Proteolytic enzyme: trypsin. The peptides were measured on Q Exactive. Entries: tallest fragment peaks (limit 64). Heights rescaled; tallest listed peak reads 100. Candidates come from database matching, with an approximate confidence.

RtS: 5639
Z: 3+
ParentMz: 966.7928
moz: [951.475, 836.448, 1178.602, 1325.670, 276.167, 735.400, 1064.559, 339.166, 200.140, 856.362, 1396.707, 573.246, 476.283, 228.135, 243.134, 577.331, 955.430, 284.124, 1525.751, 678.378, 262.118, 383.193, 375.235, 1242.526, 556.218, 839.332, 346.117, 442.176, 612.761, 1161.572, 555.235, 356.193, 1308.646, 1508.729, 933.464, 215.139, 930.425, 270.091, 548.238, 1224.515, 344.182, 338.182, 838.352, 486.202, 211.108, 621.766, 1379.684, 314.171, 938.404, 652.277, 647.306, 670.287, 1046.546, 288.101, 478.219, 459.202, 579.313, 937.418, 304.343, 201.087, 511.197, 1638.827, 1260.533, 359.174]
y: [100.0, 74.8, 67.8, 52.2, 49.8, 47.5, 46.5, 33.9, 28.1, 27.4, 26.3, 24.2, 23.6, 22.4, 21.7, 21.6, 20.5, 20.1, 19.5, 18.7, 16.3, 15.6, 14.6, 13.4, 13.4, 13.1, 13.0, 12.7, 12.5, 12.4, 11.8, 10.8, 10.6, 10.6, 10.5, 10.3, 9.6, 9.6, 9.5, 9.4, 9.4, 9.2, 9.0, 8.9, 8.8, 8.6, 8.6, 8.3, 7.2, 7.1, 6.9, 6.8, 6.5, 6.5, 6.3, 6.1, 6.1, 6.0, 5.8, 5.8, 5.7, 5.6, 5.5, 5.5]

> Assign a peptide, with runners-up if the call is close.
QVQCNPGEVCTTLEAFNLDTGTTTVTR - 99%

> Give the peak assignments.
ion	m/z
y2+	276.167
y3+	375.235
y4+	476.283
y5+	577.331
y6+	678.378
y7+	735.400
y8+	836.448
y9+	951.475
y10+	1064.559
y11+	1178.602
y12+	1325.670
y13+	1396.707
y14+	1525.751
y15+	1638.827
b2+	228.135
b3+	356.193
b4+	459.202
b5+	573.246
b8+	856.362
b9+	955.430
b12+	1260.533
y9-H2O+	933.464
y10-H2O+	1046.546
y11-NH3+	1161.572
y12-NH3+	1308.646
y13-NH3+	1379.684
y14-NH3+	1508.729
b2-NH3+	211.108
b3-H2O+	338.182
b3-NH3+	339.166
b4-NH3+	442.176
b5-H2O+	555.235
b5-NH3+	556.218
b8-H2O+	838.352
b8-NH3+	839.332
b9-H2O+	937.418
b9-NH3+	938.404
b12-H2O+	1242.526
a2+	200.140
internal-EA	201.087
internal-TL	215.139
internal-LE	243.134
internal-FN	262.118
internal-PGE	284.124
internal-LEA	314.171
internal-TLE	344.182
internal-QCN	346.117
internal-PGEV	383.193
internal-PGEVC	486.202

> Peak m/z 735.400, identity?
m/z 735.400 is assigned as y7+, that is, the last 7 residues (GTTTVTR), charge 1+.

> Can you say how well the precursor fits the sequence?
We calculate m/z 966.7918, so the error is +1.1 ppm.